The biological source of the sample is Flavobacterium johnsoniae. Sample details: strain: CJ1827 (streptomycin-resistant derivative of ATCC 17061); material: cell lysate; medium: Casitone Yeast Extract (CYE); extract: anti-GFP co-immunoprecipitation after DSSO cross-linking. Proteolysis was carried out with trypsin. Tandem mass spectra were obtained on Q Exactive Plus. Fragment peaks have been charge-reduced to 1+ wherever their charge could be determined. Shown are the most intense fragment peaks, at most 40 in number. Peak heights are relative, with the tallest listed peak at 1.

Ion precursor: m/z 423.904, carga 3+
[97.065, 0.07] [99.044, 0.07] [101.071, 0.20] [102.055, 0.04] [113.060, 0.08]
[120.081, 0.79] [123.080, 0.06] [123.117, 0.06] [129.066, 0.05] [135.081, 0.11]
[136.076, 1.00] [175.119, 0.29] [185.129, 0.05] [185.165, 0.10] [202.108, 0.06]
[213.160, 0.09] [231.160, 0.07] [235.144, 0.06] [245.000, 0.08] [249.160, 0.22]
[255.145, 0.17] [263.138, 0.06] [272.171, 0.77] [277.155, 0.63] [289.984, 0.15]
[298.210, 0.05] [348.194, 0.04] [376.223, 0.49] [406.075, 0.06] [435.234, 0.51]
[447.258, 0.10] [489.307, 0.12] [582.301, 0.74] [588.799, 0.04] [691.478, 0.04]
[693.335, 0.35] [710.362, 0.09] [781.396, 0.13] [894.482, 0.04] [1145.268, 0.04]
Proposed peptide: LYVIAQFYPR
Confidence: 99%
Close rivals: none in contention
Elemental formula: C63H92N14O14
Intensity explained: 86%
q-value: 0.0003
Measured neutral mass: 1268.690 Da
Labelled peaks:
136.076 Imm-Y
120.081 Imm-F
272.171 y2+
582.301 y4+
277.155 b2+
435.234 y3+
376.223 b3+
693.335 y5-NH3+
175.119 y1+
249.160 a2+
101.071 Imm-Q
255.145 y2-NH3+
781.396 y6+
489.307 b4+
185.165 internal VI-CO
447.258 internal YVIA
213.160 internal VI
710.362 y5+
235.144 internal YV-CO
263.138 internal YV
185.129 internal IA
894.482 y7+